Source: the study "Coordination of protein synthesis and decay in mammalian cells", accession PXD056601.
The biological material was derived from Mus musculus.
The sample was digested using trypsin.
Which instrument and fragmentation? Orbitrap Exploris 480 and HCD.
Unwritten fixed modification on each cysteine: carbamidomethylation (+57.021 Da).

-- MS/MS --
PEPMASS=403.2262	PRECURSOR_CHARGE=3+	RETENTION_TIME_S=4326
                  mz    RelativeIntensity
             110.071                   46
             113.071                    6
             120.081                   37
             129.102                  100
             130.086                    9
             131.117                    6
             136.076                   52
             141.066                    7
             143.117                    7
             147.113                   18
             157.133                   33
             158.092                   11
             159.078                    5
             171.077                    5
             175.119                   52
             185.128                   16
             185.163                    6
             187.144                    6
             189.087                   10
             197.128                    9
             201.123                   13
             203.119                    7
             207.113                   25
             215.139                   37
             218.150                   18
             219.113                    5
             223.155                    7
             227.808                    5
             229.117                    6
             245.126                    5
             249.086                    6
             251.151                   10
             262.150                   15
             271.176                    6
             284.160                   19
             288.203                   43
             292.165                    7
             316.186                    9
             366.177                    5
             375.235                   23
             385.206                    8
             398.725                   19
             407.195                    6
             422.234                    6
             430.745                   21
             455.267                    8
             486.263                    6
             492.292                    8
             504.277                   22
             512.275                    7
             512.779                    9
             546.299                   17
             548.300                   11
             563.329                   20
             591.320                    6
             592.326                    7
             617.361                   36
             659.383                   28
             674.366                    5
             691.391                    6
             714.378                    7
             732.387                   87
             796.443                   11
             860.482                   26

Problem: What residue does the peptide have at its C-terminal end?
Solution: R, arginine.

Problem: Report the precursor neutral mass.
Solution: The m/z less the proton mass (1.00728), all multiplied by 3, is 1206.657 Da.

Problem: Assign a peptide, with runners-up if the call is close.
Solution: LAYKDLEISR (prob. 99%)

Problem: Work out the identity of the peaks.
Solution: immonium Y 136.076; a2 157.133; y1-NH3 158.092; y1 175.119; b2 185.128; y2-NH3 245.126; y2 262.150; y3 375.235; internal-YKD 407.195; y7-NH3++ 422.234; y7++ 430.745; y4-H2O 486.263; y4 504.277; y8++ 512.275; y8++ iso1 512.779; y5 617.361; y6-H2O 714.378; y6 732.387; y7 860.482

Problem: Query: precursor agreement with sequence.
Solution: Theoretical m/z = 403.2276, thus error = -3.4 ppm.

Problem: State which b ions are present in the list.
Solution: b2.